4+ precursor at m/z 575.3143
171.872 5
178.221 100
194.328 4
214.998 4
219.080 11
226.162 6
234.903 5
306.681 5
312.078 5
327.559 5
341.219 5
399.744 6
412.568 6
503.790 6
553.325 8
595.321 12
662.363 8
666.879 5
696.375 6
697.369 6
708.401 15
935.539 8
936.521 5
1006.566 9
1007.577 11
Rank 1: QIKPYTLMSMVANLLYEKR (prob. 90%)
Elemental formula: C104H172N26O28S2
Calculated mass: 2297.2276 Da
Precursor mass error: +0.2 ppm
Matched intensity: 33%
Observed mass: 2297.228 Da
Annotation: 708.401 [y5]; 595.321 [y4]; 1007.577 [y8 isotope]; 1006.566 [y8]; 553.325 [y9^2]; 662.363 [y11^2]; 935.539 [y7]; 503.790 [y8^2]; 341.219 [int. NLL]; 306.681 [b5-H2O^2]

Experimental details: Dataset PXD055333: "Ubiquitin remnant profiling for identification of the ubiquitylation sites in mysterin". Sample from Homo sapiens. Sample conditions: strain: HEK293T; material: cells; genotype: mysterin RING finger and RZ finger mutant (H4014N/H4509A) overexpression; extract: K-ε-GG ubiquitin remnant peptide enrichment. Enzymatic digestion was performed using trypsin. The instrument in this experiment was Orbitrap Fusion Lumos; ions were fragmented by HCD.